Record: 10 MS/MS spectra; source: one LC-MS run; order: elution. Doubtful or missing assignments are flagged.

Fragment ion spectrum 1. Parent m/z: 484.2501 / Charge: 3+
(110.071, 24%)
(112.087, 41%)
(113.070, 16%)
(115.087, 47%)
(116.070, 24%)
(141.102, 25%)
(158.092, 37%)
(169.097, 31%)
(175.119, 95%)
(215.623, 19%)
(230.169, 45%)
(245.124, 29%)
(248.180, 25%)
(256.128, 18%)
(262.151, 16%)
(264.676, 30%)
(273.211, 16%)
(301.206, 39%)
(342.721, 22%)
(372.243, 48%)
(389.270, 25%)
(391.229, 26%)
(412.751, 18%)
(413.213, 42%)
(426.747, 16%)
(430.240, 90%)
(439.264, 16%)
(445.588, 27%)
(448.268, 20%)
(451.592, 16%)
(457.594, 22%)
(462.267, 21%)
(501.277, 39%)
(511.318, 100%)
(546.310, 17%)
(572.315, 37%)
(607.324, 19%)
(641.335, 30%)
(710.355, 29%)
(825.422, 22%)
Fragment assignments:
  175.119 y1 +R
  262.151 y2 +S
  430.240 y4 +PA
  215.623 y4++
  501.277 y5 +A
  572.315 y6 +A
  301.206 b1 +(+229.16)-A
  372.243 b2 +A
  264.676 b3++ +R
  158.092 y1-NH3
  245.124 y2-NH3
  413.213 y4-NH3
  641.335 y7-H3PO4
  825.422 y9-H3PO4
  511.318 b3-NH3
  391.229 b6-H3PO4++
  426.747 b7-H3PO4++
  462.267 b8-H3PO4++
  546.310 b10-H3PO4++
  273.211 a1
  451.592 prec-H3PO4+++
  141.102 int AP-CO
  169.097 int AP
  256.128 int PAS
  112.087 imm(R-NH3)
  230.169 whole tag
Candidate peptides: {"(+229.16)-AARPSS(+79.97)AAPASR": "90%", "(+229.16)-AARPS(+79.97)SAAPASR": "5%"}
Formula: C54[13C]4H101N19[15N]O21P
Protein match: Coiled-coil domain-containing protein 120 (CCDC120, Q96HB5)
Protein positions: 420-431

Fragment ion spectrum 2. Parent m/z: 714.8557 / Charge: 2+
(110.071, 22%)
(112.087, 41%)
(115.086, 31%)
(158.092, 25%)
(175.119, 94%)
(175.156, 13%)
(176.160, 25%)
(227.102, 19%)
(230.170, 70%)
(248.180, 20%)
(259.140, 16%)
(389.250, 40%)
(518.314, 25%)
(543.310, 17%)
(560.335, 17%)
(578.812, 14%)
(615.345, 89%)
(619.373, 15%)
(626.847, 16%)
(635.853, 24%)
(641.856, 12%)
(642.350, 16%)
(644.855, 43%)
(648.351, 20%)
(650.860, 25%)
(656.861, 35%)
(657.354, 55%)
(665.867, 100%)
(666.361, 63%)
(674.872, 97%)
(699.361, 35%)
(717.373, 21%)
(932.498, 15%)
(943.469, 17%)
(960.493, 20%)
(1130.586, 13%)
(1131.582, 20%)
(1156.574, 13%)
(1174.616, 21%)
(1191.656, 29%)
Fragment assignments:
  175.119 y1 +R
  389.250 y3 +LT
  615.345 y5 +PE
  560.335 b3 +(+229.16)-SSR
  158.092 y1-NH3
  259.140 y2-NH3
  543.310 b3-NH3
  578.812 b9-H3PO4++
  665.867 prec-H3PO4++
  112.087 imm(R-NH3)
  230.170 whole tag
Candidate peptides: {"(+229.16)-SSRSS(+79.97)PELTR": "80%", "(+229.16)-SSRS(+79.97)SPELTR": "5%"}
Protein match: Serine/arginine repetitive matrix protein 2 (SRRM2, Q9UQ35)
Protein positions: 1690-1699

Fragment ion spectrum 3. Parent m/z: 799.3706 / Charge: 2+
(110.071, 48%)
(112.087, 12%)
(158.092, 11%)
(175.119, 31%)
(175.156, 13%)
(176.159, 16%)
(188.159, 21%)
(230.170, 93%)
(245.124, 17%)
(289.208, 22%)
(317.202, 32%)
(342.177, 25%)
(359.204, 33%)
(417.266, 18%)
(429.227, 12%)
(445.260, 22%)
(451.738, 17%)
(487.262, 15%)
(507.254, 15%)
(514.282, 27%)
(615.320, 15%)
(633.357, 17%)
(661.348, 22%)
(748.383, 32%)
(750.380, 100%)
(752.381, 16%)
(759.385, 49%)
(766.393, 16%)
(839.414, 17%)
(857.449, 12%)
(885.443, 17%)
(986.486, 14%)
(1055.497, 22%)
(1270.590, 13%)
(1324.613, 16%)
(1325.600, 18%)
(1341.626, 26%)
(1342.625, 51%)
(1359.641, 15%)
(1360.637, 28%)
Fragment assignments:
  175.119 y1 +R
  359.204 y3 +PS
  487.262 y4 +Q
  615.320 y5 +Q
  752.381 y6 +H
  839.414 y7 +S
  986.486 y8 +F
  317.202 b1 +(+229.16)-S
  445.260 b2 +Q
  158.092 y1-NH3
  245.124 y2-NH3
  342.177 y3-NH3
  1055.497 y9-H3PO4
  514.282 b3-H3PO4
  661.348 b4-H3PO4
  748.383 b5-H3PO4
  885.443 b6-H3PO4
  507.254 b7-H3PO4++
  289.208 a1
  417.266 a2
  750.380 prec-H3PO4++
  110.071 imm(H)
  112.087 imm(R-NH3)
  230.170 whole tag
Candidate peptides: {"(+229.16)-SQS(+79.97)FSHQQPSR": "99%"}
Formula: C61[13C]4H102N20[15N]O24P
Protein match: Trafficking protein particle complex subunit 14 (TRAPPC14, Q8WVR3)
Protein positions: 515-525

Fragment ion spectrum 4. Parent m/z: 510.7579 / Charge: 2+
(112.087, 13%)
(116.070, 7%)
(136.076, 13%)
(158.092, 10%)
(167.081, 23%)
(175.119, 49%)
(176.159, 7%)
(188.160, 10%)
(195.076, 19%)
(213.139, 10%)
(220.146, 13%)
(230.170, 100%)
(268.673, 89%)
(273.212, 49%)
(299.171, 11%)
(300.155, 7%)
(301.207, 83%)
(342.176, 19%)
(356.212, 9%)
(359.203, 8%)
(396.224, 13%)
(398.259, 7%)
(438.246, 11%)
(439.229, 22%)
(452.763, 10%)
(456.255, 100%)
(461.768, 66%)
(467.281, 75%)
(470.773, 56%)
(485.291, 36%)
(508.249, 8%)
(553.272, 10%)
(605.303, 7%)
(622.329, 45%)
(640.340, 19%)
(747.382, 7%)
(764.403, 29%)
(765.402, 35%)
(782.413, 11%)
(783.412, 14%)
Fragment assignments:
  175.119 y1 +R
  359.203 y3 +PS
  456.255 y4 +P
  301.207 b1 +(+229.16)-A
  398.259 b2 +P
  158.092 y1-NH3
  342.176 y3-NH3
  438.246 y4-H2O
  439.229 y4-NH3
  622.329 y6-H3PO4
  467.281 b3-H3PO4
  273.212 a1
  461.768 prec-H3PO4++
  112.087 imm(R-NH3)
  230.170 whole tag
Candidate peptides: {"(+229.16)-APS(+79.97)PPSR": "99%"}
Formula: C38[13C]4H71N11[15N]O15P
Protein match: G protein-regulated inducer of neurite outgrowth 1 (GPRIN1, Q7Z2K8)
Protein positions: 848-854

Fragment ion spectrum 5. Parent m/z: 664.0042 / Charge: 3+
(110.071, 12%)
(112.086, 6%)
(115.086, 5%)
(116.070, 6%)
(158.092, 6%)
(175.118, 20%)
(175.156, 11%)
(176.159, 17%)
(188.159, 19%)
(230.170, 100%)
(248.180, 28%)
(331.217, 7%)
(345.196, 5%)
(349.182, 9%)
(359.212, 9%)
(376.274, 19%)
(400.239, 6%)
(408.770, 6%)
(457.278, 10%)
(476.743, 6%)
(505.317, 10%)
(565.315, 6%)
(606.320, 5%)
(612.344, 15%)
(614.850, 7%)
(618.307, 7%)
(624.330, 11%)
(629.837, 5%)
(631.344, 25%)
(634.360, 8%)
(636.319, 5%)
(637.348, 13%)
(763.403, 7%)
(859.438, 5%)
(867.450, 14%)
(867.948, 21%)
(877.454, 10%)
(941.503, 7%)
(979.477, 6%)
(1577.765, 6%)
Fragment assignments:
  376.274 y1 +K(+229.16)
  505.317 y2 +E
  634.360 y3 +E
  763.403 y4 +E
  979.477 y6 +SE
  359.212 b1 +(+229.16)-E
  457.278 b4-H3PO4++
  565.315 b6-H3PO4++
  629.837 b7-H3PO4++
  331.217 a1
  631.344 prec-H3PO4+++
  230.170 whole tag
Candidate peptides: {"(+229.16)-EK(+229.16)QS(+79.97)SEEEEK(+229.16)": "98%"}
Formula: C72[13C]12H140N16[15N]3O33P
Protein match: Zinc transporter SLC39A7 (SLC39A7, Q92504)
Protein positions: 272-281

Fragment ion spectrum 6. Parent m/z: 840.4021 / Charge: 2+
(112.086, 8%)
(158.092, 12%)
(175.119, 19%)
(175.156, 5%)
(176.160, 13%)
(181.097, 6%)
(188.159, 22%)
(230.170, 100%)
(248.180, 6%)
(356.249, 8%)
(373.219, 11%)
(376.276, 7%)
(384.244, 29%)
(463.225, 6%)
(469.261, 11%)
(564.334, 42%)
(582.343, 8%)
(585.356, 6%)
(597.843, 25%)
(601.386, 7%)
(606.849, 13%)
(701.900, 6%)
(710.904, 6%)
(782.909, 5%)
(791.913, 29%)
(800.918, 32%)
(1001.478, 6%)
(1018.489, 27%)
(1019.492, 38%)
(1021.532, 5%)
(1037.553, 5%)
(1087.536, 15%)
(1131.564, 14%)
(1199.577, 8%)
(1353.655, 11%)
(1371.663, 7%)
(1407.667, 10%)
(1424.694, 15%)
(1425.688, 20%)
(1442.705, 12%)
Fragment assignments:
  175.119 y1 +R
  463.225 y5
  1018.489 y11
  384.244 b2 +(+229.16)-PG
  158.092 y1-NH3
  1001.478 y11-NH3
  564.334 b4-H3PO4
  1199.577 b10-H2O
  356.249 a2
  112.086 imm(R-NH3)
  230.170 whole tag
Candidate peptides: {"(+229.16)-PGPT(+79.97)PSGTNVGSSGR": "85%"}
Formula: C63[13C]4H112N20[15N]O27P
Protein match: Protein transport protein Sec61 subunit beta (SEC61B, P60468)
Protein positions: 2-16

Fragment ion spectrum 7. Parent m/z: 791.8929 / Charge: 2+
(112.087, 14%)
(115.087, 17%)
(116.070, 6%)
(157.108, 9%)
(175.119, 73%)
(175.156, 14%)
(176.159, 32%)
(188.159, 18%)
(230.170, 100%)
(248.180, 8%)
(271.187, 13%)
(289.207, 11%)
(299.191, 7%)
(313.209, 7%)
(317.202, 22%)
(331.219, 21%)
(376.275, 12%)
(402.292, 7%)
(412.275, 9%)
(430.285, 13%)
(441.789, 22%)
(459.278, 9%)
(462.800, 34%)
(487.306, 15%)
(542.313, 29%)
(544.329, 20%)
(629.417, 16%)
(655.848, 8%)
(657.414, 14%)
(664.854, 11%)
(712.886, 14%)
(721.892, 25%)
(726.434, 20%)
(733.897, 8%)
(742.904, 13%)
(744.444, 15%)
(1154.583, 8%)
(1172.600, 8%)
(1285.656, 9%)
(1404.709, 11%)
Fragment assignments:
  175.119 y1 +R
  331.219 y2 +R
  317.202 b1 +(+229.16)-S
  430.285 b2 +L
  487.306 b3 +G
  544.329 b4 +G
  657.414 b5 +I
  744.444 b6 +S
  157.108 y1-H2O
  313.209 y2-H2O
  412.275 b2-H2O
  726.434 b6-H2O
  1154.583 b10-H3PO4
  655.848 b11-H3PO4++
  289.207 a1
  402.292 a2
  629.417 a5
  742.904 prec-H3PO4++
  112.087 imm(R-NH3)
  230.170 whole tag
Candidate peptides: {"(+229.16)-SLGGISPS(+79.97)EDRR": "90%", "(+229.16)-SLGGIS(+79.97)PSEDRR": "5%"}
Formula: C59[13C]4H109N19[15N]O25P
Protein match: Unconventional myosin-IXa (MYO9A, B2RTY4)
Protein positions: 1294-1305

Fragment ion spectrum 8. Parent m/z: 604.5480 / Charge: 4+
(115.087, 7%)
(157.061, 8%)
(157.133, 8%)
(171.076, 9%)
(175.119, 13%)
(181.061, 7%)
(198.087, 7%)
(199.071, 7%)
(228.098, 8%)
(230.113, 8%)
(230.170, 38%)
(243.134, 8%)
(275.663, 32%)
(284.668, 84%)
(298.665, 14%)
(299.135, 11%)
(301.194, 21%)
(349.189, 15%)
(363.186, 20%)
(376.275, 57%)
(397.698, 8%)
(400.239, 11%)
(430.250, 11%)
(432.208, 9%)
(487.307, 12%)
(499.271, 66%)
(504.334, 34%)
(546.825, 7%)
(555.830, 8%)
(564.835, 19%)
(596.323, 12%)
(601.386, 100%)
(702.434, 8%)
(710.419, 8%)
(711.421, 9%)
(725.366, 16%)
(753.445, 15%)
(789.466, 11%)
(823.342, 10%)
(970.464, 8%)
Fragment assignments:
  376.275 y1 +K(+229.16)
  504.334 y2 +Q
  601.386 y3 +P
  301.194 y3++
  702.434 y4 +T
  789.466 y5 +S
  430.250 b2 +(+229.16)-AE
  823.342 b5 +S(+79.97)PE
  487.307 y2-NH3
  499.271 b3-H3PO4
  596.323 b4-H3PO4
  725.366 b5-H3PO4
  970.464 b8-H3PO4
  230.113 int TQ
  243.134 int IE
  230.170 whole tag
Candidate peptides: {"(+229.16)-AES(+79.97)PESSAIESTQSTPQK(+229.16)": "99%"}
Formula: C92[13C]8H166N23[15N]2O41P
Protein match: Sister chromatid cohesion protein PDS5 homolog B (PDS5B, Q9NTI5)
Protein positions: 1356-1373

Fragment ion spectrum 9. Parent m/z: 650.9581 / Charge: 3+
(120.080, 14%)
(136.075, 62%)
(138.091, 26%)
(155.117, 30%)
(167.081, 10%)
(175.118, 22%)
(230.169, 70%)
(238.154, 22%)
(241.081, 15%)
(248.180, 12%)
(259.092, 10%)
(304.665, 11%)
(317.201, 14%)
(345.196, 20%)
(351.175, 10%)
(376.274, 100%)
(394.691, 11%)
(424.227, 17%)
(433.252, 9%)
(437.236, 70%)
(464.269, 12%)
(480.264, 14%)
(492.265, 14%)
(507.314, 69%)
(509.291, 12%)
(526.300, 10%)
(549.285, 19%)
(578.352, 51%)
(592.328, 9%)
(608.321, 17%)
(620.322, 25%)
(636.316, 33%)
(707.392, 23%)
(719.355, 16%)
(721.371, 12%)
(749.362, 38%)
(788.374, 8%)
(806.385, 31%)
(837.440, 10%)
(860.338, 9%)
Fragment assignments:
  376.274 y1 +K(+229.16)
  507.314 y2 +M
  578.352 y3 +A
  707.392 y4 +E
  317.201 b1 +(+229.16)-S
  480.264 b2 +Y
  345.196 y4-H2O++
  549.285 b3-H3PO4
  636.316 b4-H3PO4
  241.081 int EE-H2O
  259.092 int EE
  136.075 imm(Y)
  230.169 whole tag
Candidate peptides: {"(+229.16)-SYS(+79.97)STS(+79.97)IEEAMK(+229.16)": "45%", "(+229.16)-SYS(+79.97)ST(+79.97)SIEEAMK(+229.16)": "25%", "(+229.16)-SYSS(+79.97)TS(+79.97)IEEAMK(+229.16)": "10%", "(+229.16)-SYSS(+79.97)T(+79.97)SIEEAMK(+229.16)": "5%"}
Protein match: RalBP1-associated Eps domain-containing protein 2 (REPS2, Q8NFH8)
Protein positions: 461-472

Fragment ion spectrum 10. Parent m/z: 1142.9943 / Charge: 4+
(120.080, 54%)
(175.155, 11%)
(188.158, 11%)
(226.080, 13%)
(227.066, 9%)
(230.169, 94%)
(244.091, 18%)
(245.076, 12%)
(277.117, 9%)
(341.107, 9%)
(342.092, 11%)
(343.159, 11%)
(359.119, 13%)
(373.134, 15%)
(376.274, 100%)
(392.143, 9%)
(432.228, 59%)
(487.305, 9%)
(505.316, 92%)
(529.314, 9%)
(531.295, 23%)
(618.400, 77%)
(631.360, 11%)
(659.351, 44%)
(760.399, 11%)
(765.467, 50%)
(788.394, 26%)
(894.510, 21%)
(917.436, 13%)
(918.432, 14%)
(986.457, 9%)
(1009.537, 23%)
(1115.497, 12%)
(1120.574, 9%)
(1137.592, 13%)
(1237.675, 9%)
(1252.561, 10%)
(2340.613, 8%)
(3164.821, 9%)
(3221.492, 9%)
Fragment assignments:
  376.274 y1 +K(+229.16)
  505.316 y2 +E
  618.400 y3 +L
  765.467 y4 +F
  894.510 y5 +E
  1009.537 y6 +D
  1137.592 y7 +Q
  432.228 b2 +(+229.16)-SD
  531.295 b3 +V
  659.351 b4 +Q
  788.394 b5 +E
  917.436 b6 +E
  487.305 y2-H2O
  1120.574 y7-NH3
  986.457 b7-H3PO4
  1115.497 b8-H3PO4
  631.360 a4
  760.399 a5
  226.080 int NE-H2O
  227.066 int ED-H2O
  244.091 int NE
  245.076 int ED
  277.117 int FE
  341.107 int EDN-H2O
  343.159 int DVQ
  359.119 int EDN
  373.134 int QDE
  392.143 int FED
  120.080 imm(F)
  230.169 whole tag
  918.432 b6 M+1
Candidate peptides: {"(+229.16)-SDVQEES(+79.97)EGS(+79.97)DTDDNK(+229.16)DSAAFEDNEVQDEFLEK(+229.16)": "25%", "(+229.16)-SDVQEES(+79.97)EGSDTDDNK(+229.16)DS(+79.97)AAFEDNEVQDEFLEK(+229.16)": "20%", "(+229.16)-SDVQEES(+79.97)EGSDT(+79.97)DDNK(+229.16)DSAAFEDNEVQDEFLEK(+229.16)": "15%", "(+229.16)-SDVQEESEGS(+79.97)DTDDNK(+229.16)DS(+79.97)AAFEDNEVQDEFLEK(+229.16)": "10%"}

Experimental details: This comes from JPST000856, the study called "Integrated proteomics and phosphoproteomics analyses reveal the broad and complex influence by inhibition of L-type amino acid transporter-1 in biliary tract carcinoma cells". Species of origin: Homo sapiens. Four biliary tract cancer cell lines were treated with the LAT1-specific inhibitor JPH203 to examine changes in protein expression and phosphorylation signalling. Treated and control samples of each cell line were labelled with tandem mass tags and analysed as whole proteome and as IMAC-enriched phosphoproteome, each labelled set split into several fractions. Conditions of this sample: strain: KKU-213; material: biliary tract cancer cells; extract: IMAC phosphopeptide enrichment. Enzyme: trypsin. Run on Q Exactive.